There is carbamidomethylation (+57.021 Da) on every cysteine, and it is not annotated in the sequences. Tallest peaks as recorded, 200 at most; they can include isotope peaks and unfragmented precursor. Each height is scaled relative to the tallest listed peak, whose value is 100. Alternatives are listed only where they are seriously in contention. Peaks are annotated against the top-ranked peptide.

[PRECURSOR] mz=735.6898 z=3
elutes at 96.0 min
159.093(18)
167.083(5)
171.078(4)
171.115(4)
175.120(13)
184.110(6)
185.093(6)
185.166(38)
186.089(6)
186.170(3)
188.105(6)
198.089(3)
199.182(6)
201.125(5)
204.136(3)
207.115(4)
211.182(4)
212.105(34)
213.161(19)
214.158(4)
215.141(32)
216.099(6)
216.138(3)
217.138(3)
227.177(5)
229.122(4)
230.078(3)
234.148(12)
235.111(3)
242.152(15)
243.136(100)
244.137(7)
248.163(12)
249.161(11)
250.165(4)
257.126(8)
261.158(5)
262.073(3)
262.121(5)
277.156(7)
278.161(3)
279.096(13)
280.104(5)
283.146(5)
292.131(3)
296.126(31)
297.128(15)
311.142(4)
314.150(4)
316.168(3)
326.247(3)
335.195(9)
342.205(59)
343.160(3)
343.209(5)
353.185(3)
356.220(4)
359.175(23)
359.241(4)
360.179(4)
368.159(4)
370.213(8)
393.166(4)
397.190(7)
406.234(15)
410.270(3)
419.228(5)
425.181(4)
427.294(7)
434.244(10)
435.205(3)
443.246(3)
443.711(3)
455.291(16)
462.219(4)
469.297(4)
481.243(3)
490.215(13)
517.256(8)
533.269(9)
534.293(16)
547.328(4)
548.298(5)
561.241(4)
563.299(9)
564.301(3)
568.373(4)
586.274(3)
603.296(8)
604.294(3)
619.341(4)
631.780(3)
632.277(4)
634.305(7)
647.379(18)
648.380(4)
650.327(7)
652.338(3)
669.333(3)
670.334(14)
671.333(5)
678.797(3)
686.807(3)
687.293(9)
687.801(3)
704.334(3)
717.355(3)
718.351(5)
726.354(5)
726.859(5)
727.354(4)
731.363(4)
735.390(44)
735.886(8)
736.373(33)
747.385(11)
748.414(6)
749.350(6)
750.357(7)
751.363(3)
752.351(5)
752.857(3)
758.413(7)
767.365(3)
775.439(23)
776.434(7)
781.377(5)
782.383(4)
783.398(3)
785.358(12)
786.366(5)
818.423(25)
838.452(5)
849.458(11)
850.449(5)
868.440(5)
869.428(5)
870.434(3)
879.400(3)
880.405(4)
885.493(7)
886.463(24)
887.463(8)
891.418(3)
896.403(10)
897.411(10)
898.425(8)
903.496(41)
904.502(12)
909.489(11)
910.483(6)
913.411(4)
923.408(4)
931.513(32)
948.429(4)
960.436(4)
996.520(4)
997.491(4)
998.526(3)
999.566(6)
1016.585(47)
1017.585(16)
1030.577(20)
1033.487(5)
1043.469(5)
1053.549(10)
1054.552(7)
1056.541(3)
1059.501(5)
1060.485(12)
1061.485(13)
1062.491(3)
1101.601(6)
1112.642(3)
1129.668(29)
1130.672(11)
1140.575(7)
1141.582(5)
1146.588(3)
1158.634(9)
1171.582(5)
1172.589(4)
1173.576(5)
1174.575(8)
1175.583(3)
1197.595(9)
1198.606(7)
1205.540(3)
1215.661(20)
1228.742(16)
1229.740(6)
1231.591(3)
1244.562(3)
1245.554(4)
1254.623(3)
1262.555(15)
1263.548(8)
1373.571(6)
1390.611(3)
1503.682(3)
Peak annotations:
204.136	y2 +GK
261.158	y3 +G
419.228	y5 +GT
533.269	y6 +N
670.334	y7 +H
785.358	y8 +N[Deamidated]
443.711	y9 2+ +T
1033.487	y10 +F
1205.540	y12 +GD
1262.555	y13 +G
631.780	y13 2+
1390.611	y14 +Q
1503.682	y15 +L
752.351	y15 2+
891.418	y17 2+ +FM
948.429	y18 2+ +N
213.161	b2 +VI
1373.571	y14-NH3
686.807	y14-H2O 2+
687.293	y14-NH3 2+
185.166	a2
186.170	a2 13C
632.277	y13 2+ 13C
671.333	y7 13C
687.801	y14-NH3 2+ 13C
752.857	y15 2+ 13C
786.366	y8 13C
1263.548	y13 13C
Proposed peptide: VIPNFMLQGGDFTN[Deamidated]HNGTGGK (probable, 90%)
Modifications: deamidation on N14; Explained intensity: 11%; Precursor neutral mass: 2204.048 Da; Residues the ladder does not order: V1-I2, F5-M6, G10-D11, G17-T18, G20-K21

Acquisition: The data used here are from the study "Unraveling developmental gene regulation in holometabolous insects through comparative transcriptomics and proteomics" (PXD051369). The specimen is from Bombyx mori. The sample: material: whole animal; time: egg, freshly laid (white); stage: egg. Proteins were proteolysed with trypsin. The spectra come from Orbitrap Exploris 480, and fragmentation was by HCD.